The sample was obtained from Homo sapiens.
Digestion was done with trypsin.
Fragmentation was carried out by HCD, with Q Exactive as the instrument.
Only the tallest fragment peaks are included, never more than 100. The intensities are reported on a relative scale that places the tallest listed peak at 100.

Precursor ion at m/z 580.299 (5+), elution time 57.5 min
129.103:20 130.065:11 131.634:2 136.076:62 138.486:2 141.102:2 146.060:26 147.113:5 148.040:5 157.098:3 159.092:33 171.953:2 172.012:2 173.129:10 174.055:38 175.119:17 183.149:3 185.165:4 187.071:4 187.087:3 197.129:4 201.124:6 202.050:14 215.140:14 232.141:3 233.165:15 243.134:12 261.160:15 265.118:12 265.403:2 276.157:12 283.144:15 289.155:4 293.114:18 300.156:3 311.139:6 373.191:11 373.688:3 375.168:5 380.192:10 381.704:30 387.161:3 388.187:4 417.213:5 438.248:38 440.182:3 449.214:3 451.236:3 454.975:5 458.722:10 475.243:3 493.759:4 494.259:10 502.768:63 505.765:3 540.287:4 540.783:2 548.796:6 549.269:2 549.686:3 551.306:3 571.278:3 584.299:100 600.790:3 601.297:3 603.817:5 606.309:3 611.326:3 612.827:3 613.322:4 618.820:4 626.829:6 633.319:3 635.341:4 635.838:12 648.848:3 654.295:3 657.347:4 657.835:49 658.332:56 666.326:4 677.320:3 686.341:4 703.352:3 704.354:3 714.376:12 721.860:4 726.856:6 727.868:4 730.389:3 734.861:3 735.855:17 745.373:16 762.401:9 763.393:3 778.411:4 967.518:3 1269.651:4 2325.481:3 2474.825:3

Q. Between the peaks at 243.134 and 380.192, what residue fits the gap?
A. The interval measures 137.058 and matches histidine (H), residue mass 137.059.

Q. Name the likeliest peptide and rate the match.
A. EIHSC(cam)KVLEGVW(diox)IFYELPNYRGR
Conf.: 90%

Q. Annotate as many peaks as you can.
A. 129.103 is internal GV-CO; 136.076 is immonium Y; 157.098 is internal GV; 159.092 is immonium W; 175.119 is y1; 187.071 is internal EG; 215.140 is a2; 232.141 is y2; 233.165 is internal IF-CO; 243.134 is b2; 261.160 is internal IF; 265.118 is internal YE-CO; 276.157 is y4^2; 283.144 is internal FY-CO; 293.114 is internal YE; 300.156 is internal LEG; 311.139 is internal FY; 373.191 is y6-NH3^2; 375.168 is internal GVW(diox); 380.192 is b3; 381.704 is y6^2; 438.248 is y7^2; 440.182 is internal FYE; 449.214 is b4-H2O; 493.759 is y8-H2O^2; 494.259 is y8-NH3^2; 502.768 is y8^2; 551.306 is y4; 584.299 is y9^2; 626.829 is b11^2; 657.835 is y10^2; 658.332 is y10^2 isotope; 714.376 is y11^2; 726.856 is b12-H2O^2; 735.855 is b12^2; 745.373 is y6-NH3; 762.401 is y6

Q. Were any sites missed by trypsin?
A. missed=2; after K6 and R21.

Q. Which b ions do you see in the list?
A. b2, b3, b11 and b12.